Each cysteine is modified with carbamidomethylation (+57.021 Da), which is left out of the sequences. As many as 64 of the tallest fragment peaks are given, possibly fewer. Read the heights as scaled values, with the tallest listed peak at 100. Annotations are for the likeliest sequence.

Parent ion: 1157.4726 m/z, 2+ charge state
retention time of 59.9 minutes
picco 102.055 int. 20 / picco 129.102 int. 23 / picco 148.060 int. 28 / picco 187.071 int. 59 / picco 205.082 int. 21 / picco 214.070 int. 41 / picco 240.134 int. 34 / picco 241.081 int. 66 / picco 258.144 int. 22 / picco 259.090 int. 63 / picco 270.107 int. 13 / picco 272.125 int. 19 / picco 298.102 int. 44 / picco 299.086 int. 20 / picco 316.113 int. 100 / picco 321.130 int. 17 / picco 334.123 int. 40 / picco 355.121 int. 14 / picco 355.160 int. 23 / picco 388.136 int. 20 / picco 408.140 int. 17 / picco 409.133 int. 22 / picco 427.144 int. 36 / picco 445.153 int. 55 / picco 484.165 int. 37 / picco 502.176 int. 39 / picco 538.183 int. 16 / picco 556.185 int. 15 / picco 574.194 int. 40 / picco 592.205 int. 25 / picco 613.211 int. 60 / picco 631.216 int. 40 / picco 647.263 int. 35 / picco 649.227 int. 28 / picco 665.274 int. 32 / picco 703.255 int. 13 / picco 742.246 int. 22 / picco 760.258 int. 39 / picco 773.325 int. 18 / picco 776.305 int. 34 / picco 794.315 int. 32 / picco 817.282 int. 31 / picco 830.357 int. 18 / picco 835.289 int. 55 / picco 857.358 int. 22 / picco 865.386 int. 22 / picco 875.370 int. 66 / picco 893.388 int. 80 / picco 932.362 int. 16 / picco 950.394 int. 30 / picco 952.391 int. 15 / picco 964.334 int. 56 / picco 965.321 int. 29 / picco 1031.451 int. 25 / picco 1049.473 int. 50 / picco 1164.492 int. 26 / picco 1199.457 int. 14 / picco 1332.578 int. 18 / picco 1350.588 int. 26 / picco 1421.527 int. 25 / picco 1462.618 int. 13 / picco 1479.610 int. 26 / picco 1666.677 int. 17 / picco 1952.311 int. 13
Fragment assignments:
102.055: a1
148.060: y1
187.071: y2-H2O
205.082: y2
240.134: b2-H2O
241.081: internal-EE-H2O
258.144: b2
259.090: internal-EE
316.113: y3-H2O
334.123: y3
355.160: b3-H2O
408.140: internal-DYE
445.153: y4-H2O
574.194: y5-H2O
592.205: y5
631.216: y6-H2O
647.263: b5-H2O
649.227: y6
665.274: b5
760.258: y7-H2O
776.305: b6-H2O
794.315: b6
817.282: y8-H2O
835.289: y8
865.386: a7
875.370: b7-H2O
893.388: b7
950.394: b8
964.334: y9
1031.451: b9-H2O
1049.473: b9
1164.492: b10
1332.578: b12-H2O
1350.588: b12
1421.527: y14
1462.618: b13-NH3
Putative peptide: EKDYEEVGVDSVEGEGEEEGE
Est. probability: 0.99
Modifications: none
Chemical formula: C94H140N22O46
Error: +0.6 ppm
Cleavages seen: 14 of 20
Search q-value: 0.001
Measured neutral mass: 2312.931 Da
Peptide ends: one end was not made by the enzyme
Order taken from the database: E1-K2, D3-E5, S11-V12, G14-E15

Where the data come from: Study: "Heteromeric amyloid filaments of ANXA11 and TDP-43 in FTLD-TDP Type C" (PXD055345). The analysed material came from Homo sapiens. Sample details: material: prefrontal cortex, sarkosyl-insoluble filament extract; clinical group: FTLD-TDP type C; extract: sarkosyl-insoluble, chymotrypsin digest; fraction: 5. Digestion enzyme: chymotrypsin. Fragmentation by HCD; spectra measured on Q Exactive Plus.